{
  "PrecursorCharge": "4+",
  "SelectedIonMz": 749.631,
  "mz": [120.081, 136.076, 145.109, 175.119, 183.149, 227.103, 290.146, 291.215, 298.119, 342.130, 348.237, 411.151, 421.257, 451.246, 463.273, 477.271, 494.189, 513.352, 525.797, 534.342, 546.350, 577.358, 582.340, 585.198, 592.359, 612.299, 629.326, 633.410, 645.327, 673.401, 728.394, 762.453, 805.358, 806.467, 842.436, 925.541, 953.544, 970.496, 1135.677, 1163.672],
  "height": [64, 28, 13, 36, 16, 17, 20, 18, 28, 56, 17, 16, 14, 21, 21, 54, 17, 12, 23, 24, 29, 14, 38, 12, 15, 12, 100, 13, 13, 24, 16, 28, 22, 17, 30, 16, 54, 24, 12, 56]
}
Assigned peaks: {"y(1) +R": 175.119, "y(2) +D": 290.146, "y(5) +PLE": 629.326, "y(6) +V": 728.394, "y(7) +N": 842.436, "y(8) +Q": 970.496, "b(2) +(+144.10)-EK(+144.10)": 546.350, "b(4) +PY": 806.467, "b(5)++ +F": 477.271, "b(6)++ +P": 525.797, "b(7) +I": 1163.672, "b(7)++": 582.340, "y(5)-NH3": 612.299, "a(7)": 1135.677, "int. PE": 227.103, "int. PED": 342.130, "imm. F": 120.081, "imm. Y": 136.076, "cleaved tag": 145.109}
Best hit: (+144.10)-EK(+144.10)PYFPIPEDC(+57.02)TFIQNVPLEDR (confident, 99%)
Mods: an iTRAQ 4-plex tag on the N-terminus, an iTRAQ 4-plex tag on K2 and carbamidomethylation on C11
Calculated monoisotopic mass: 2994.5041 Da
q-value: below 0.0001
Protein's organism: Mus musculus
Observed mass: 2994.495 Da

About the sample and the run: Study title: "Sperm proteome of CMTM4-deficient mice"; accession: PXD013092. The biological material was derived from Mus musculus. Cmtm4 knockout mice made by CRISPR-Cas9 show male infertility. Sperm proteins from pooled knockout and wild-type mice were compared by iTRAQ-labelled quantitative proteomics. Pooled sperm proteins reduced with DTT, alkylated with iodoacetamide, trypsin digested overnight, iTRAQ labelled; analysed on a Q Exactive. Recorded for this sample: material: sperm; itraq mix: Cmtm4 knockout and wild type. Protease used: trypsin. Measured on Q Exactive.